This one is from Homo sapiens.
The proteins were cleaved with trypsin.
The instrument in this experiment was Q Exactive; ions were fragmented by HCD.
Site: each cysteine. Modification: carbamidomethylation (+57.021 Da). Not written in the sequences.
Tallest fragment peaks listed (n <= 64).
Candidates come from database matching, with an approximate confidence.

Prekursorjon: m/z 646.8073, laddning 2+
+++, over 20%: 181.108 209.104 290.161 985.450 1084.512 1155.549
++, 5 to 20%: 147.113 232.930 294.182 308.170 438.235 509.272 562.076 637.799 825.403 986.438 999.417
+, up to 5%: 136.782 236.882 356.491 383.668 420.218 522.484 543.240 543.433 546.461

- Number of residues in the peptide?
  Residues: 12.

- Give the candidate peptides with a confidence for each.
  - HAVCTNTAGSFK [0.99]

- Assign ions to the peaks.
    209.104 b2
  1084.512 y10
  985.450 y9
  181.108 a2
  1155.549 y11
  290.161 b3-H2O
  438.235 y4
  147.113 y1
  637.799 precursor-H2O 2+
  294.182 y2
  308.170 b3
  825.403 y8
  509.272 y5
  383.668 b7-H2O 2+

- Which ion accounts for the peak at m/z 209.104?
  Peak m/z 209.104 -> b2: the first 2 residues (HA), charge 1+.

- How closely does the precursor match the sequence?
  That is an error of +1.6 ppm, since the calculated m/z is 646.8062.